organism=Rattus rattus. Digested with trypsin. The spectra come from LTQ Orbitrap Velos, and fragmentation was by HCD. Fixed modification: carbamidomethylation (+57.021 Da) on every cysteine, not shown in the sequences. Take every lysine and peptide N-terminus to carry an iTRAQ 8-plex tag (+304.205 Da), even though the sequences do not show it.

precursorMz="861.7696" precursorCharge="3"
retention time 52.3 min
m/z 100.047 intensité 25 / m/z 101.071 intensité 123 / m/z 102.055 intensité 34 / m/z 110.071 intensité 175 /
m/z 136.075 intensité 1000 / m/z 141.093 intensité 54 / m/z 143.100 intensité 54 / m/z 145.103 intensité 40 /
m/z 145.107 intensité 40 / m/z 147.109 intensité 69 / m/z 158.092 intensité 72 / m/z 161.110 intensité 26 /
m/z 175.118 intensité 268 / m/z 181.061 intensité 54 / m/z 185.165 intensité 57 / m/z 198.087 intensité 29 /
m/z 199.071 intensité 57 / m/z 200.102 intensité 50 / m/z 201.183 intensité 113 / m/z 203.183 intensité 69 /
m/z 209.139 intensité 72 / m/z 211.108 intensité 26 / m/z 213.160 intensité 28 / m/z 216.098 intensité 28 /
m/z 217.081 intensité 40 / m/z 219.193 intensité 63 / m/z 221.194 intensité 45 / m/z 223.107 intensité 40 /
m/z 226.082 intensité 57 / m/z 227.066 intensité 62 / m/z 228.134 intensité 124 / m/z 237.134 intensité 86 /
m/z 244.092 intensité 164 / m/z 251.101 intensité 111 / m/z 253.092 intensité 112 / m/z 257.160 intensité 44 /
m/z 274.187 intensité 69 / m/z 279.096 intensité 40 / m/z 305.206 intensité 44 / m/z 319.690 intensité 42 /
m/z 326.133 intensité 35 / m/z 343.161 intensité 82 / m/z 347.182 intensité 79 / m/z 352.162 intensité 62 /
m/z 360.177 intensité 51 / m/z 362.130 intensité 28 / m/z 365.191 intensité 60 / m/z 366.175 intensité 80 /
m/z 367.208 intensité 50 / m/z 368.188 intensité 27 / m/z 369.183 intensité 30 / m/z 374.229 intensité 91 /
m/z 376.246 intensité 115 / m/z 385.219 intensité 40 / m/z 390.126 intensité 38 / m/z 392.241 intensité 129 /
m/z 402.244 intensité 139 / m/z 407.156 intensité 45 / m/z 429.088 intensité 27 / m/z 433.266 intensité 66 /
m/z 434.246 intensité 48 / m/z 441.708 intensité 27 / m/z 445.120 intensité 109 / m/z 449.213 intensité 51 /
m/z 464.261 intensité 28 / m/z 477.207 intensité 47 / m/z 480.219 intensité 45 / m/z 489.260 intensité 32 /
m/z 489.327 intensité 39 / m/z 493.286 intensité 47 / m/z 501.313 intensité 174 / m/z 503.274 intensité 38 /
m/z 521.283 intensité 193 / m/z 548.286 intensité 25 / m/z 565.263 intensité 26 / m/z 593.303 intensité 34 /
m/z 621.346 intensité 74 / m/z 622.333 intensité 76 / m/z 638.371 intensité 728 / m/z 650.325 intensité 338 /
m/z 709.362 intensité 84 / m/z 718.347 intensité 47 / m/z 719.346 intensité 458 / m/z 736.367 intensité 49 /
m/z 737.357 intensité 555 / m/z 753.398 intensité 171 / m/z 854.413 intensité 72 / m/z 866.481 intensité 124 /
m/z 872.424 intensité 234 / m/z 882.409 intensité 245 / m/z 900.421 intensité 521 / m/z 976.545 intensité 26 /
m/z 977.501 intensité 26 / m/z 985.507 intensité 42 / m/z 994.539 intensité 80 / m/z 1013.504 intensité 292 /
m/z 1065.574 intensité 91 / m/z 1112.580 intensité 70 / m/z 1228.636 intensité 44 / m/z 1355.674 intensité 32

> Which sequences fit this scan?
1. SEESYLVQDYAQLDHVQVR (high, 99%)

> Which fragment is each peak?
{"imm. Q": 101.071, "imm. E": 102.055, "imm. H": 110.071, "imm. Y": 136.075, "y1-NH3": 158.092, "y1": 175.118, "LV-CO internal": 185.165, "ES-H2O internal": 199.071, "AQ internal": 200.102, "HV-CO internal": 209.139, "LV internal": 213.160, "QD-CO internal": 216.098, "ES internal": 217.081, "SY-CO internal": 223.107, "VQ internal": 228.134, "HV internal": 237.134, "QD internal": 244.092, "SY internal": 251.101, "DH internal": 253.092, "y2-NH3": 257.160, "y2": 274.187, "DY internal": 279.096, "cleaved tag": 305.206, "y5^2": 319.690, "VQD internal": 343.161, "DHV internal": 352.162, "HVQ internal": 365.191, "LDH internal": 366.175, "y3-NH3": 385.219, "b1": 392.241, "y3": 402.244, "QDY internal": 407.156, "HVQV internal": 464.261, "DHVQ internal": 480.219, "y8-NH3^2": 489.260, "a2": 493.286, "y4": 501.313, "b2-H2O": 503.274, "b2": 521.283, "y5-NH3": 621.346, "a3": 622.333, "y5": 638.371, "b3": 650.325, "a4": 709.362, "b4-H2O": 719.346, "y12^2": 736.367, "b4": 737.357, "y6": 753.398, "y7": 866.481, "a5": 872.424, "b5-H2O": 882.409, "b5": 900.421, "a6": 985.507, "y8": 994.539, "b6": 1013.504, "y9": 1065.574, "b7": 1112.580, "y10": 1228.636}

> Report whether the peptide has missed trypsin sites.
No site was missed.

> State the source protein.
LOC687105 protein (Arhgef16, B2GUW2, Rattus norvegicus), residues 542 to 560; number of other genes with the same peptide: 1.

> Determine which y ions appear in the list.
y1, y2, y3, y4, y5, y6, y7, y8, y9, y10 and y12.

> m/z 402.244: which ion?
That peak, m/z 402.244, is y3: the last 3 residues (QVR), charge 1+.